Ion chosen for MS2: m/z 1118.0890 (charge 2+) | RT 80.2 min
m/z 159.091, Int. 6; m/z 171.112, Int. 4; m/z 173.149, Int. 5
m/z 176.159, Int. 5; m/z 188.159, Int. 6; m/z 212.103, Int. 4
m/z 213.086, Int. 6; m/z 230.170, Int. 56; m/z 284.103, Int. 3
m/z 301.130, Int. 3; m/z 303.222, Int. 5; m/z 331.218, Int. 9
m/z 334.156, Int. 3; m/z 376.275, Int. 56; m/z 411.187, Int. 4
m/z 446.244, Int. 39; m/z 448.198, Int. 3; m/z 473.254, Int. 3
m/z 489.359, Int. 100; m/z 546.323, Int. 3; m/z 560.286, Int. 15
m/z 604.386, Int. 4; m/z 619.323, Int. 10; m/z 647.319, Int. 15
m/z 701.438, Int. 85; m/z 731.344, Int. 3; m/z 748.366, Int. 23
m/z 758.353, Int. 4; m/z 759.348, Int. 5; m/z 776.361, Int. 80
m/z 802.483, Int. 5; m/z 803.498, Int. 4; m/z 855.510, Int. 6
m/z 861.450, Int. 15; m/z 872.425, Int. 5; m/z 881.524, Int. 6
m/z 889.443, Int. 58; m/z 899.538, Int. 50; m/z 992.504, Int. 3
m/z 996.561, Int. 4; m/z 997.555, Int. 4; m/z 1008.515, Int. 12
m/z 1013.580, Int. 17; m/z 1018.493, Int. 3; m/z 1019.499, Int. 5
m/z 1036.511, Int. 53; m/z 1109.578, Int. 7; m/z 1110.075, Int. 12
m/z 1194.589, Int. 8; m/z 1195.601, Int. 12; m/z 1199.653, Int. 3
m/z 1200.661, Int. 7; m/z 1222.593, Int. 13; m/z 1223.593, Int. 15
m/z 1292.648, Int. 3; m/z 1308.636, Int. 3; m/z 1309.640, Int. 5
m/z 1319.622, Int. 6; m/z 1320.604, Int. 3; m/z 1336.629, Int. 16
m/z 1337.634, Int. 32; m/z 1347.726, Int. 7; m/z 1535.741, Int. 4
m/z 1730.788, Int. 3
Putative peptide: [+229.1629]-TDNSEIFWNPTPDIK[+229.1629]
Probability: 0.99
Modified residues: a TMT 6/10/11-plex tag on the N-terminus and a TMT 6/10/11-plex tag on K15 | Elemental formula: C96[13C]8H157N21[15N]2O31 | Theoretical neutral mass: 2234.1625 Da | Mass error: +0.4 ppm | Organism: Mus musculus | Measured neutral mass: 2234.163 Da | Stretches of unproven order: none
Peaks accounted for: 489.359 y2 | 701.438 y4 | 776.361 b5 | 889.443 b6 | 376.275 y1 | 230.170 intact tag | 1036.511 b7 | 899.538 y6 | 446.244 b2 | 748.366 a5 | 1013.580 y7 | 1336.629 b9 | 647.319 b4 | 861.450 a6 | 1223.593 b8+i | 560.286 b3 | 1222.593 b8 | 1008.515 a7 | 1110.075 precursor-NH3^2+i | 619.323 a4 | 331.218 b1 | 1194.589 a8 | 1109.578 precursor-NH3^2 | 159.091 W immonium | 881.524 y6-H2O | 213.086 int. PD | 802.483 y5 | 872.425 b6-NH3 | 303.222 a1 | 212.103 int. NP | 604.386 y3 | 758.353 b5-H2O | 411.187 int. PTPD | 996.561 y7-NH3 | 1018.493 b7-H2O | 334.156 int. FW | 1199.653 y8 | 301.130 int. WN | 1308.636 a9 | 448.198 int. FWN

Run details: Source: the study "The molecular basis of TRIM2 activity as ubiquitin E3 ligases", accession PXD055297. The study's record names Homo sapiens and Mus musculus. Sample details: method: TMT isobaric labelling, high pH reversed-phase fractionation, nanoLC-MS/MS DDA; fraction: fraction 11. The peptides result from digestion with trypsin. The spectra were recorded with HCD fragmentation.